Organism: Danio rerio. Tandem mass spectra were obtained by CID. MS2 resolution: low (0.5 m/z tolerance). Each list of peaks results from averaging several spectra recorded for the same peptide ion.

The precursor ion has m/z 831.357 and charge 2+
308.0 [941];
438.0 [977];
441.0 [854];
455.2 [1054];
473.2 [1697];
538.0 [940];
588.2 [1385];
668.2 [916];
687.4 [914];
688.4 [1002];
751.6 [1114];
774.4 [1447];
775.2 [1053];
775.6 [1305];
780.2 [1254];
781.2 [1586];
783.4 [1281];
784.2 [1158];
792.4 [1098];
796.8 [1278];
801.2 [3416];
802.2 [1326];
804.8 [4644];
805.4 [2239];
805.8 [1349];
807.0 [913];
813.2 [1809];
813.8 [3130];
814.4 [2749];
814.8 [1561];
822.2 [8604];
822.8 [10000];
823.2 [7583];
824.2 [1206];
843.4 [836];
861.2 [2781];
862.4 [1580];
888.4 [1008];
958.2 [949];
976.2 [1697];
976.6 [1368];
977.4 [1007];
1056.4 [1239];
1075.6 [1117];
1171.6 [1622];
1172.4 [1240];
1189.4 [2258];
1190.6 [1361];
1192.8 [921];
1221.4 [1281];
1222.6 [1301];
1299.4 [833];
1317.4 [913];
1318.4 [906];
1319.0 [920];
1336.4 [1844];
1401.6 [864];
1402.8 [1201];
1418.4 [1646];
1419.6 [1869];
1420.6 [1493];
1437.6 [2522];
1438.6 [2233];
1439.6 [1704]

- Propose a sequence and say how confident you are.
  1) SHTDNMDSSVDQTPK 0.99

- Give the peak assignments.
  308.0	b3-H2O
441.0	b4
455.2	y4-H2O
473.2	y4
588.2	y5
668.2	b6-H2O
687.4	y6
774.4	y7
801.2	b7
802.2	b7 13C
822.2	parent-H2O++
861.2	y8
888.4	b8
958.2	b9-NH3
976.2	y9
1056.4	b10-H2O
1189.4	b11
1190.6	b11 13C
1221.4	y11
1299.4	b12-H2O
1317.4	b12
1318.4	b12 13C
1336.4	y12
1418.4	b13
1437.6	y13
1438.6	y13 13C

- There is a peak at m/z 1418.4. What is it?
  What appears at m/z 1418.4 is b13, namely the first 13 residues (SHTDNMDSSVDQT), charge 1+.

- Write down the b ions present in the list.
  b4, b7, b8, b11, b12 and b13.

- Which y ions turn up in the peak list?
  y4, y5, y6, y7, y8, y9, y11, y12 and y13.